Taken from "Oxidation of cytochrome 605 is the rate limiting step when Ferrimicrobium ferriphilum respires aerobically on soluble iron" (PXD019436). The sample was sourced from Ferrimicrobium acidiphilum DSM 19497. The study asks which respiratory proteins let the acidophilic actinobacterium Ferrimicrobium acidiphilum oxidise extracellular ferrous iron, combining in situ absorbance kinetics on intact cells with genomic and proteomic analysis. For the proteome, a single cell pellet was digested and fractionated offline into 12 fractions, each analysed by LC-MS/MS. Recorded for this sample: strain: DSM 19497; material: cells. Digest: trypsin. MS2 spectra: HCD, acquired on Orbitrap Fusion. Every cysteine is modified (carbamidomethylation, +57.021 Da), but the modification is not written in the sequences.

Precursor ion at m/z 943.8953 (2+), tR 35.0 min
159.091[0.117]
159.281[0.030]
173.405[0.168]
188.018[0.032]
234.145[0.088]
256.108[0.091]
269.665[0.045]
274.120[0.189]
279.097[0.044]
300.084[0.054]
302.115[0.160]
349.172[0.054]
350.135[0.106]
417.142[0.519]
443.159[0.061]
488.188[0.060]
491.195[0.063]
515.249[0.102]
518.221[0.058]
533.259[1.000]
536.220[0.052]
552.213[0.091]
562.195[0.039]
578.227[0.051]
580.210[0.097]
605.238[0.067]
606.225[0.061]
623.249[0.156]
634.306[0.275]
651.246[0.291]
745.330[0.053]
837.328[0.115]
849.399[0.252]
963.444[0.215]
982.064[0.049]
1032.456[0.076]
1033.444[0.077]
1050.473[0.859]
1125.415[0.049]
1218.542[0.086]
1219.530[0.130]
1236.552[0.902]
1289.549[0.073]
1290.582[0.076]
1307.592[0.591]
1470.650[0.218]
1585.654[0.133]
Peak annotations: 234.145 y2 +SK, 349.172 y3 +D, 533.259 y5 +PS, 634.306 y6 +T, 849.399 y8 +SQ, 963.444 y9 +N, 1050.473 y10 +S, 1236.552 y11 +W, 1307.592 y12 +A, 1470.650 y13 +Y, 302.115 b2 +N(+0.98)W, 417.142 b3 +D, 580.210 b4 +Y, 651.246 b5 +A, 837.328 b6 +W, 515.249 y5-H2O, 1032.456 y10-H2O, 1033.444 y10-NH3, 1218.542 y11-H2O, 1219.530 y11-NH3, 562.195 b4-H2O, 274.120 a2, 552.213 a4, 623.249 a5, 279.097 internal-DY, 350.135 internal-DYA, 159.091 immonium W
ID: N(+0.98)WDYAWSNSQTPSDSK (very strong, 99%)
Mods: deamidation on N1
Chemical formula: C82H111N21O31
Calculated mass: 1885.7755 Da
Intensity explained: 84%
Bonds covered: 11 of 15
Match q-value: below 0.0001
Organism: Ferrimicrobium acidiphilum